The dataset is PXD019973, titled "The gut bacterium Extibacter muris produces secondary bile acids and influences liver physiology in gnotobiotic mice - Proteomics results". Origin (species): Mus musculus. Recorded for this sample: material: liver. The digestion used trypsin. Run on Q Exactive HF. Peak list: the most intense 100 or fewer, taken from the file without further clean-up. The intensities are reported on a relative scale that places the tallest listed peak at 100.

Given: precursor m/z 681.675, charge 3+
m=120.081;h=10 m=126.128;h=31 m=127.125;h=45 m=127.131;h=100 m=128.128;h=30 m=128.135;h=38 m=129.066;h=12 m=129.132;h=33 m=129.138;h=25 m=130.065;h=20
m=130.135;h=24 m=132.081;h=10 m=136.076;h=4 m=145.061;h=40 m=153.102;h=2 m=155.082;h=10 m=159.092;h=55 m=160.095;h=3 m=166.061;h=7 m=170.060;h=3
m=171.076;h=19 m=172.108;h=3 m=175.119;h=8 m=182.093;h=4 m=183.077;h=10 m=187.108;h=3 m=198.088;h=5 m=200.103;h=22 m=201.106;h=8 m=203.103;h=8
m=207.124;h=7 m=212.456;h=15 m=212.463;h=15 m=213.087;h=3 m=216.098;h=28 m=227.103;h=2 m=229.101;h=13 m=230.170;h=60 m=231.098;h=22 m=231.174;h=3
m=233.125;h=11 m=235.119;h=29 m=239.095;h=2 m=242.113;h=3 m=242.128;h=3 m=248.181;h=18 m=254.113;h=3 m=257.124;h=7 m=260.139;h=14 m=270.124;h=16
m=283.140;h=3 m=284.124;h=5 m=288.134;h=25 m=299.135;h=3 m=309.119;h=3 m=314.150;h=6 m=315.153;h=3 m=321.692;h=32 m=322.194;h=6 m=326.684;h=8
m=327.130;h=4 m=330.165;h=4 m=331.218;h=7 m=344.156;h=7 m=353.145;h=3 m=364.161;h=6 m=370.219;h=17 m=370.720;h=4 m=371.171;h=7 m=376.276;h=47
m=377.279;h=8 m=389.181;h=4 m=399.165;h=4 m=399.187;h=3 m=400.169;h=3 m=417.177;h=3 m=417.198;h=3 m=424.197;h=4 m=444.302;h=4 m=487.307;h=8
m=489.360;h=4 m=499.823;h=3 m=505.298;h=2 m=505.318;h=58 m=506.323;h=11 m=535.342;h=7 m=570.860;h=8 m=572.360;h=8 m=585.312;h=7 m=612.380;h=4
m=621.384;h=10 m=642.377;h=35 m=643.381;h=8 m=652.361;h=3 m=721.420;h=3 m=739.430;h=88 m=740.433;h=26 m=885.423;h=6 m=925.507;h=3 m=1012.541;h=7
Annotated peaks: 376.276 y1+ +K[TMT6plex]; 505.318 y2+ +E; 642.377 y3+ +H; 321.692 y3++; 739.430 y4+ +P; 370.219 y4++; 925.507 y5+ +W; 1012.541 y6+ +S; 145.061 b2+ +SG; 216.098 b3+ +A; 344.156 b4+ +Q; 487.307 y2-H2O+; 721.420 y4-H2O+; 198.088 b3-H2O+; 327.130 b4-NH3+; 129.066 GA internal; 172.108 AQ-CO internal; 187.108 VS internal; 200.103 AQ internal; 203.103 TE-CO internal; 207.124 PH-CO internal; 213.087 TE-H2O internal; 231.098 TE internal; 235.119 PH internal; 257.124 GAQ internal; 260.139 TW-CO internal; 270.124 TW-H2O internal; 288.134 TW internal; 330.165 TEV internal; 364.161 PHE internal; 371.171 SWP internal; 389.181 TWT internal; 399.165 WTE-H2O internal; 417.177 WTE internal; 417.198 TEVS internal; 159.092 imm W; 230.170 cleaved tag; 126.128 reporter ion; 127.125 reporter ion; 127.131 reporter ion; 128.128 reporter ion; 128.135 reporter ion; 129.132 reporter ion; 129.138 reporter ion; 130.135 reporter ion; 160.095 imm W iso1; 231.174 cleaved tag iso1; 322.194 y3++ iso1; 370.720 y4++ iso1; 377.279 y1+ iso1; 506.323 y2+ iso1; 643.381 y3+ iso1; 740.433 y4+ iso1
Best match: SGAQATWTEVSWPHEK[TMT6plex] 99%
Theoretical neutral mass: 2042.0060 Da
Matched intensity: 77%
Cleavages seen: 9 of 15
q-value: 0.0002
Protein: Hemopexin (Hpx, Q91X72)
Organism: Mus musculus
Order taken from the database: S1-G2, A5-V10